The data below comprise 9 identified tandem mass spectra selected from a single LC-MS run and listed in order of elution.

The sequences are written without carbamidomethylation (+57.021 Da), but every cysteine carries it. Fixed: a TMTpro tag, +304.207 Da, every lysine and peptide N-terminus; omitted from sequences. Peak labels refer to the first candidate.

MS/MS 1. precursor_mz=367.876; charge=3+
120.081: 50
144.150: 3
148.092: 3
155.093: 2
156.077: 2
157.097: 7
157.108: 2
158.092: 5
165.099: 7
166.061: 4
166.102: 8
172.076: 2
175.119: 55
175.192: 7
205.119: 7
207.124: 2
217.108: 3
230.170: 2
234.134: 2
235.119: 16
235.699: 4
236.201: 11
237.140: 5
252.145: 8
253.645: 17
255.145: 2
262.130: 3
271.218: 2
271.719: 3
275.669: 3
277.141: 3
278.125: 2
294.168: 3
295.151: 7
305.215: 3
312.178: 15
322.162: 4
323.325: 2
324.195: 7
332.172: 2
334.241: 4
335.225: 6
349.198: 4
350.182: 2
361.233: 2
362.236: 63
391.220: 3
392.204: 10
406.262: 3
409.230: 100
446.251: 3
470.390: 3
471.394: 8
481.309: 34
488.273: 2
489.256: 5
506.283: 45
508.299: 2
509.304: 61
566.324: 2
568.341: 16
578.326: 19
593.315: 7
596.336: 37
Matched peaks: 120.081 is immonium F, 157.108 is y1-H2O, 158.092 is y1-NH3, 175.119 is y1, 205.119 is y3^2, 207.124 is internal-PH-CO, 235.119 is internal-PH, 253.645 is y4^2, 294.168 is y2-H2O, 295.151 is y2-NH3, 305.215 is intact tag, 312.178 is y2, 332.172 is internal-PPH, 334.241 is a1, 362.236 is b1, 391.220 is y3-H2O, 392.204 is y3-NH3, 409.230 is y3, 481.309 is a2, 488.273 is y4-H2O, 489.256 is y4-NH3, 506.283 is y4, 509.304 is b2, 568.341 is a3, 578.326 is b3-H2O, 593.315 is y5, 596.336 is b3
Best candidate: GFSPPHR 0.99

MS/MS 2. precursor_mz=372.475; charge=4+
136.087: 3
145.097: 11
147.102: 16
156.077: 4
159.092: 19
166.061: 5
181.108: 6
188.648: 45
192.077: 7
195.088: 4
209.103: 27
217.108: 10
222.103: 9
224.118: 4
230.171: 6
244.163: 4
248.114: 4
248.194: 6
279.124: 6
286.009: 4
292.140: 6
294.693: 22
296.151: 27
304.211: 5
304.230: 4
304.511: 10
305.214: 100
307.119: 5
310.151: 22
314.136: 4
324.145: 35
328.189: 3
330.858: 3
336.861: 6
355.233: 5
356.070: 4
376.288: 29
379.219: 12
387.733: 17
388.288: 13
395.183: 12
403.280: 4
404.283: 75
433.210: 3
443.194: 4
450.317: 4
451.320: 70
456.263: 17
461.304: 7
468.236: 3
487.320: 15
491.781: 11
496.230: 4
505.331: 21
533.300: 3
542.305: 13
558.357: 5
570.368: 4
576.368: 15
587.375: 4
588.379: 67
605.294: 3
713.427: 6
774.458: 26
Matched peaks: 159.092 is immonium W, 181.108 is internal-AH-CO, 209.103 is internal-AH, 292.140 is internal-TAH-H2O, 294.693 is y2^2, 296.151 is internal-HW-CO, 304.511 is y4^3, 305.214 is intact tag, 310.151 is internal-TAH, 324.145 is internal-HW, 328.189 is y5^3, 376.288 is a1, 379.219 is y3-NH3^2, 387.733 is y3^2, 395.183 is internal-AHW, 404.283 is b1, 451.320 is y1, 456.263 is y4^2, 487.320 is b2-H2O, 491.781 is y5^2, 496.230 is internal-TAHW, 505.331 is b2, 533.300 is y6-H2O^2, 542.305 is y6^2, 558.357 is b3-H2O, 570.368 is y2-H2O, 576.368 is b3, 588.379 is y2, 713.427 is b4, 774.458 is y3
Best candidate: VTAHWHK 0.99

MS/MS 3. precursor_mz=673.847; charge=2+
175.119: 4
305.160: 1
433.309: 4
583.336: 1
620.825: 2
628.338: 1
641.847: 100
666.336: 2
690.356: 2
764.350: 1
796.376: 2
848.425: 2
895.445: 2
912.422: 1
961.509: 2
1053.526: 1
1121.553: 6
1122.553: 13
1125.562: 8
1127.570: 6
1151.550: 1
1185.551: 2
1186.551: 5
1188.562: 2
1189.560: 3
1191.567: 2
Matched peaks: 175.119 is y1, 305.160 is y2-NH3, 641.847 is precursor-CH4SO^2, 796.376 is y6, 848.425 is b5-CH4SO, 895.445 is y7, 912.422 is b5, 961.509 is b6-CH4SO
Best candidate: M(ox)VSCNIFR 0.90

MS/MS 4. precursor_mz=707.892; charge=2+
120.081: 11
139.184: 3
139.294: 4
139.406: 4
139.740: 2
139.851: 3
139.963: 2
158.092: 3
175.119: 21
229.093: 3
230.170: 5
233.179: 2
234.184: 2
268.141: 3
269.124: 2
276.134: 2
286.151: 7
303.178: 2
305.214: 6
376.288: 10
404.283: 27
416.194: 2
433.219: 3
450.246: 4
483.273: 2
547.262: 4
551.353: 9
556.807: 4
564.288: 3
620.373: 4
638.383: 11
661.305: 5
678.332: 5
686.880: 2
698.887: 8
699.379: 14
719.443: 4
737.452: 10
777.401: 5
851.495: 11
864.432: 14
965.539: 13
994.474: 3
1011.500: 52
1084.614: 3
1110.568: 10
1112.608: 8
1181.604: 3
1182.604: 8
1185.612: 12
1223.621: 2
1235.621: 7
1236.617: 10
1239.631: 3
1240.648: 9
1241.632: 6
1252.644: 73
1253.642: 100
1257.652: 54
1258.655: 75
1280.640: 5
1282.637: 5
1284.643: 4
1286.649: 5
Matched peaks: 120.081 is immonium F, 158.092 is y1-NH3, 175.119 is y1, 286.151 is y2-NH3, 303.178 is y2, 305.214 is intact tag, 376.288 is a1, 404.283 is b1, 433.219 is y3-NH3, 450.246 is y3, 547.262 is y4-NH3, 551.353 is b2, 564.288 is y4, 620.373 is b3-H2O, 638.383 is b3, 661.305 is y5-NH3, 678.332 is y5, 698.887 is precursor-H2O^2, 699.379 is precursor-NH3^2, 719.443 is b4-H2O, 737.452 is b4, 777.401 is y6, 851.495 is b5, 864.432 is y7, 965.539 is b6, 994.474 is y8-NH3, 1011.500 is y8, 1084.614 is a7, 1112.608 is b7
Best candidate: VFSVNNFQR 0.99

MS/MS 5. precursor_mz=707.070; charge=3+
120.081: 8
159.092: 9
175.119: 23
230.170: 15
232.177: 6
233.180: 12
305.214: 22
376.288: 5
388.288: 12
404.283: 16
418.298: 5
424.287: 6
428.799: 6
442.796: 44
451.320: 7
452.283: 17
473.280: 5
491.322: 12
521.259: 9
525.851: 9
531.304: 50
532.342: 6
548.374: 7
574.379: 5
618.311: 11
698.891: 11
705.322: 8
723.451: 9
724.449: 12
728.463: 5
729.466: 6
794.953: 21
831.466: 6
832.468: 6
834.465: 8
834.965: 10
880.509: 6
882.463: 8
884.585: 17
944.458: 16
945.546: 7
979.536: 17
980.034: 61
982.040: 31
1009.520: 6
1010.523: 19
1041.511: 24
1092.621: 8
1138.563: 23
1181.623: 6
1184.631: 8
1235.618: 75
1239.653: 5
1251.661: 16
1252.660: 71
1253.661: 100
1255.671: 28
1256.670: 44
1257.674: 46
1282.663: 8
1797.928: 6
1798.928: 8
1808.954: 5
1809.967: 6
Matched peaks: 120.081 is immonium F, 159.092 is immonium W, 175.119 is y1, 305.214 is intact tag, 424.287 is a1, 442.796 is b2^2, 452.283 is b1, 491.322 is b3^2, 521.259 is y9^2, 531.304 is y4, 618.311 is y11^2, 794.953 is b9^2, 834.465 is y12^2, 834.965 is y12^2 13C, 884.585 is b2, 944.458 is y8, 1041.511 is y9, 1138.563 is y10, 1235.618 is y11
Best candidate: FKPPPPNSDIGWR 0.99

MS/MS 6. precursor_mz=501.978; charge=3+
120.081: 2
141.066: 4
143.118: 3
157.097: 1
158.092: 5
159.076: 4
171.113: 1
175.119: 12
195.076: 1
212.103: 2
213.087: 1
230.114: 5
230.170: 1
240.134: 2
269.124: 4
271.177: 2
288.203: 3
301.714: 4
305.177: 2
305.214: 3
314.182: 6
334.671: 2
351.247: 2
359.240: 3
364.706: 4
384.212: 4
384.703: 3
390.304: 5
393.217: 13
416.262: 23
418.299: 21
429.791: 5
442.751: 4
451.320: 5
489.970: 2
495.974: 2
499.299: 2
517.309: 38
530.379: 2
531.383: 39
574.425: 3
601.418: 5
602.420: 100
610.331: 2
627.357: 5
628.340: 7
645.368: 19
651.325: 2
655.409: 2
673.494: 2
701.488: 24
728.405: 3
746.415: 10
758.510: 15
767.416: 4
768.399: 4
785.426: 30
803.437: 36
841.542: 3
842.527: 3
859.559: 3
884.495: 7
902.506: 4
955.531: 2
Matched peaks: 141.066 is internal-GT-H2O, 143.118 is internal-AV-CO, 157.097 is internal-VG, 158.092 is y1-NH3, 159.076 is internal-GT, 171.113 is internal-AV, 175.119 is y1, 212.103 is internal-TQ-H2O, 230.114 is internal-TQ, 271.177 is y2-NH3, 288.203 is y2, 305.214 is intact tag, 314.182 is y6-H2O^2, 359.240 is y3, 364.706 is y7-H2O^2, 390.304 is a1, 393.217 is y8-H2O^2, 416.262 is y4, 418.299 is b1, 442.751 is y9-H2O^2, 495.974 is precursor-H2O^3, 499.299 is y5-H2O, 517.309 is y5, 531.383 is b2, 574.425 is a3, 602.420 is b3, 627.357 is y6-H2O, 628.340 is y6-NH3, 645.368 is y6, 673.494 is a4, 701.488 is b4, 728.405 is y7-H2O, 746.415 is y7, 758.510 is b5, 785.426 is y8-H2O, 803.437 is y8, 841.542 is b6-H2O, 859.559 is b6, 884.495 is y9-H2O, 902.506 is y9, 955.531 is y10-H2O
Best candidate: ILAVGTQTGALR 0.99

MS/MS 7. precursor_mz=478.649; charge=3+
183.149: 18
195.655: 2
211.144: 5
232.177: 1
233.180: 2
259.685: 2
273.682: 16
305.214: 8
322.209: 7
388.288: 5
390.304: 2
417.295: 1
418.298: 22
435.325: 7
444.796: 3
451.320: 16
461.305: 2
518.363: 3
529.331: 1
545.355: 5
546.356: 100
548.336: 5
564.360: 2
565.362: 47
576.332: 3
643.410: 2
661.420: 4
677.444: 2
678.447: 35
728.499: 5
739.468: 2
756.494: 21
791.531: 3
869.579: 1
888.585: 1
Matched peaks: 183.149 is internal-PL-CO, 211.144 is internal-PL, 305.214 is intact tag, 390.304 is a1, 418.298 is b1, 444.796 is y5^2, 451.320 is y1, 518.363 is a2, 529.331 is b2-NH3, 546.356 is b2, 548.336 is y2-NH3, 565.362 is y2, 643.410 is b3, 661.420 is y3-NH3, 678.447 is y3, 728.499 is a4, 739.468 is b4-NH3, 756.494 is b4, 791.531 is y4, 869.579 is b5, 888.585 is y5
Best candidate: LQPLLNK 0.99

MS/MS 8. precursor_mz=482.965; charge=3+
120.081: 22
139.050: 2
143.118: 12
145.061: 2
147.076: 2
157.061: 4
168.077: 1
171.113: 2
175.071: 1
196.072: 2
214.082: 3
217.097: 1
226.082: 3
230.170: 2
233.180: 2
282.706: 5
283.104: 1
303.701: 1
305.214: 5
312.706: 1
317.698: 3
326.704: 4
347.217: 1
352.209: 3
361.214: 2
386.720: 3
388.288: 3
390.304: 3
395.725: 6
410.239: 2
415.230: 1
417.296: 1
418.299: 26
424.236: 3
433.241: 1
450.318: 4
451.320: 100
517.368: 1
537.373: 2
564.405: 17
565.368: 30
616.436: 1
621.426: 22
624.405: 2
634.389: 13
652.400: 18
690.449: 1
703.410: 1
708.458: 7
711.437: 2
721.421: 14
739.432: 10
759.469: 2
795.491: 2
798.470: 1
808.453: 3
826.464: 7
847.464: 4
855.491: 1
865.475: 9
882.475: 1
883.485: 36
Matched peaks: 120.081 is immonium F, 143.118 is internal-GL-CO, 145.061 is internal-SG, 147.076 is internal-SS-CO, 157.061 is internal-SS-H2O, 171.113 is internal-GL, 175.071 is internal-SS, 282.706 is y2^2, 305.214 is intact tag, 390.304 is a1, 418.299 is b1, 451.320 is y1, 537.373 is a2, 564.405 is y2, 565.368 is b2, 621.426 is y3, 624.405 is a3, 634.389 is b3-H2O, 652.400 is b3, 690.449 is y4-H2O, 708.458 is y4, 711.437 is a4, 721.421 is b4-H2O, 739.432 is b4, 795.491 is y5, 798.470 is a5, 808.453 is b5-H2O, 826.464 is b5, 855.491 is a6, 865.475 is b6-H2O, 883.485 is b6
Best candidate: LFSSSGLK 0.99

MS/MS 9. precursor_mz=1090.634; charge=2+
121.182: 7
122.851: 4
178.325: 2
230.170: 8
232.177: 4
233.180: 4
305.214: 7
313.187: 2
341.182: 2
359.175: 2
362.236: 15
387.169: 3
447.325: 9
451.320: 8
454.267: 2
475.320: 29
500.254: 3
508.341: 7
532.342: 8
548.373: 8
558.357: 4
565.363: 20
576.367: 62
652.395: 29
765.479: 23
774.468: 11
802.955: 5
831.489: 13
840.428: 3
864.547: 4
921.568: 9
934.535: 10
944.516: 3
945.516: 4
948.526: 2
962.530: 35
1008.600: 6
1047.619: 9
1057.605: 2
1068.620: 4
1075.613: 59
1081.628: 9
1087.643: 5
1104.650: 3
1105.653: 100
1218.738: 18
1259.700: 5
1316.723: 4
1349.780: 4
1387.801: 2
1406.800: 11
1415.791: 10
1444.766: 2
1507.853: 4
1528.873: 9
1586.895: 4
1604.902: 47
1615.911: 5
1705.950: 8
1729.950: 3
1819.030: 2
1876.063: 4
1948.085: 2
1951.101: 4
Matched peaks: 305.214 is intact tag, 341.182 is internal-PSGV, 362.236 is b1, 387.169 is internal-PTGM, 447.325 is a2, 451.320 is y1, 454.267 is internal-PSGVL, 475.320 is b2, 500.254 is internal-PTGML, 508.341 is y2, 548.373 is a3, 558.357 is b3-H2O, 565.363 is y3, 576.367 is b3, 652.395 is y4, 765.479 is y5, 774.468 is b5, 802.955 is y14^2, 831.489 is b6, 864.547 is y6, 921.568 is y7, 934.535 is a7, 944.516 is b7-H2O, 945.516 is b7-H2O 13C, 962.530 is b7, 1008.600 is y8, 1047.619 is a8, 1057.605 is b8-H2O, 1075.613 is b8, 1081.628 is precursor-H2O^2, 1087.643 is y9-H2O, 1105.653 is y9, 1218.738 is y10, 1259.700 is b10, 1316.723 is b11, 1349.780 is y11, 1387.801 is a12, 1406.800 is y12, 1415.791 is b12, 1507.853 is y13, 1528.873 is b13, 1586.895 is y14-H2O, 1604.902 is y14, 1615.911 is b14, 1705.950 is y15, 1729.950 is b16, 1819.030 is y16
Best candidate: GLTPTGMLPSGVLSGGK 0.99

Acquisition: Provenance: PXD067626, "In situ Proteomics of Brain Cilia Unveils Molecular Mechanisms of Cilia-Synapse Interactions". The sample under study is from Mus musculus. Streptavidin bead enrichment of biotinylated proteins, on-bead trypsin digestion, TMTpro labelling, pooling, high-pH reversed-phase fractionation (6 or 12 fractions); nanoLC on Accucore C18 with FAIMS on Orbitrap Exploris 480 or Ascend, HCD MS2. Sample conditions: extract: streptavidin-enriched biotinylated proteins; fraction: fraction 11. Protein digestion was performed with trypsin. Peptides were fragmented with HCD.